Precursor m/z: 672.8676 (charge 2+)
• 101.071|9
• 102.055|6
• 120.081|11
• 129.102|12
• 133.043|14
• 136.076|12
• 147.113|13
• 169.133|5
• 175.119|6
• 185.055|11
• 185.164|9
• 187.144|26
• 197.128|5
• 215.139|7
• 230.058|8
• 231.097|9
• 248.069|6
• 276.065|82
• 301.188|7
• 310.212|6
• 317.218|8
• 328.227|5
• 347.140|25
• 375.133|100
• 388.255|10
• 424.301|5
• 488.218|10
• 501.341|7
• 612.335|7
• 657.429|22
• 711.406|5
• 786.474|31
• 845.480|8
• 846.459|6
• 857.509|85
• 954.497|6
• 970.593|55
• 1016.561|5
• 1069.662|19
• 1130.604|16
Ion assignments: y1 +K (147.113), y3 +AV (317.218), y4 +A (388.255), y5 +I (501.341), y7 +GV (657.429), y8 +E (786.474), y9 +A (857.509), y10 +I (970.593), y11 +V (1069.662), b2 +C[Carbamidomethyl]D (276.065), b3 +V (375.133), b4 +I (488.218), y1-H2O (129.102), a1 (133.043), a2 (248.069), a3 (347.140), immonium E (102.055)
Matches:
* C[Carbamidomethyl]DVIAEGVIAAVK (confidence 90%)
Mods: carbamidomethylation on C1 | Calculated mass: 1343.7119 Da | Precursor error: +6.5 ppm | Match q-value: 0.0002 | Measured neutral mass: 1343.721 Da | Stretches of unproven order: C1-D2, G7-V8, A11-V12

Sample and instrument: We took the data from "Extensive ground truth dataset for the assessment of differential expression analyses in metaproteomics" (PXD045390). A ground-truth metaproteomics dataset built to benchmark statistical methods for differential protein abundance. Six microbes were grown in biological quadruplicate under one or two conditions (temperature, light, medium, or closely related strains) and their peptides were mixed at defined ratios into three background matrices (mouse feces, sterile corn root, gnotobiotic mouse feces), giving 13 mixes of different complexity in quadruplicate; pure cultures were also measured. Proteins were proteolysed with trypsin. Fragmentation: HCD; instrument: Orbitrap Exploris 480.